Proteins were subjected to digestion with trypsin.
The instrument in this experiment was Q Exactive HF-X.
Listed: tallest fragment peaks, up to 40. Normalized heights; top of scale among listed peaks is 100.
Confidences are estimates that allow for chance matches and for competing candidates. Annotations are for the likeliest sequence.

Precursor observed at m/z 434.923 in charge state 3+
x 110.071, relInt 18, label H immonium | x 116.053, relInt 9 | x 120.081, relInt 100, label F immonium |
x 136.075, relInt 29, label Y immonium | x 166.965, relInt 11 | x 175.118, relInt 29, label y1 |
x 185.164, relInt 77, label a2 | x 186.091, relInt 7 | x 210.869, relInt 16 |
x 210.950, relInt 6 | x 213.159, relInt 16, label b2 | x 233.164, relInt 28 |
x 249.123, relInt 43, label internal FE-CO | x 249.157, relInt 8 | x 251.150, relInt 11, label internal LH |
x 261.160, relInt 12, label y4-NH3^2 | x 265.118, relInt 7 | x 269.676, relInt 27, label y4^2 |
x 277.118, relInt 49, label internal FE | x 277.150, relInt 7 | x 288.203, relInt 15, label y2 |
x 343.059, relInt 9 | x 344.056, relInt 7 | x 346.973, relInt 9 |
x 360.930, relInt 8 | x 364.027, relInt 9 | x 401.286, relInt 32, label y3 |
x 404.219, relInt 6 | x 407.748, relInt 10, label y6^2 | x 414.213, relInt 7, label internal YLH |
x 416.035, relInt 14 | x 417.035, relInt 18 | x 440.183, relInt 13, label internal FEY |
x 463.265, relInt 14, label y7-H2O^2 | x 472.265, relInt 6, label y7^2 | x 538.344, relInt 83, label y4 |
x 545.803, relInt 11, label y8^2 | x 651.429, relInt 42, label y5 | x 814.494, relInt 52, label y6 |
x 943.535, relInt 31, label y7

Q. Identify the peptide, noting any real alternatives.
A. {"VLFEYLHLLR": "very strong"}